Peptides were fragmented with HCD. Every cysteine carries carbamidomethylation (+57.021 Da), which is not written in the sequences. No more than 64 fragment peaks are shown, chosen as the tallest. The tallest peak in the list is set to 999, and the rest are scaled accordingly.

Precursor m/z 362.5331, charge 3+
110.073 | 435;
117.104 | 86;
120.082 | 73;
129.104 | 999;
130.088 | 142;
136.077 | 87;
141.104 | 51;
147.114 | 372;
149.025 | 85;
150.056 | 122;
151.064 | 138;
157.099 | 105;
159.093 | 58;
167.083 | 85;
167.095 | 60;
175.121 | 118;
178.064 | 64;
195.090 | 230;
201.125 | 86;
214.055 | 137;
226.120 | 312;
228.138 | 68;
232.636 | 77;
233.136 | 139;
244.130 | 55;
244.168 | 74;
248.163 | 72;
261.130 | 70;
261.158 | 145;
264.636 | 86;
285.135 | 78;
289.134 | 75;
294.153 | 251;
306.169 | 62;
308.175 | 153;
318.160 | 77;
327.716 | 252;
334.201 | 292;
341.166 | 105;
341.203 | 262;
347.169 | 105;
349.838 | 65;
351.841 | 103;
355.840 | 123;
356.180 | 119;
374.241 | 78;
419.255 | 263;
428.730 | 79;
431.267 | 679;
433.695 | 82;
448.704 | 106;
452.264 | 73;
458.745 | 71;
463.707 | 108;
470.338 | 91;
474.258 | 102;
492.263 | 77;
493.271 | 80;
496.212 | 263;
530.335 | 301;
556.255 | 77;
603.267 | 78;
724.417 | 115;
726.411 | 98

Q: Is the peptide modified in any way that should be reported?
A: Yes. Modification list: oxidation on M2.

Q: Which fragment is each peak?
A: 110.07 is imm(H); 129.10 is y1-H2O; 130.09 is y1-NH3; 147.11 is y1; 244.13 is y2-NH3; 261.16 is y2; 308.18 is LGH internal; 334.20 is y6++; 341.20 is prec-CH4SO+++; 374.24 is y3; 419.26 is y8++; 431.27 is y4; 492.26 is b5-CH4SO; 530.34 is y5; 556.26 is b5; 724.42 is y7

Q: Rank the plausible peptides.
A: TM[Oxidation]LGHVGLNK - 99%

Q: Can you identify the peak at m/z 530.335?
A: m/z 530.335: y5, the last 5 residues (VGLNK), charge 1+.

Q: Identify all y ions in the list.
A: y1, y2, y3, y4, y5, y6, y7 and y8.

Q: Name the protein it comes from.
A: High affinity 3',5'-cyclic-AMP phosphodiesterase 7A (PDE7A, Q13946), residues 439 to 448.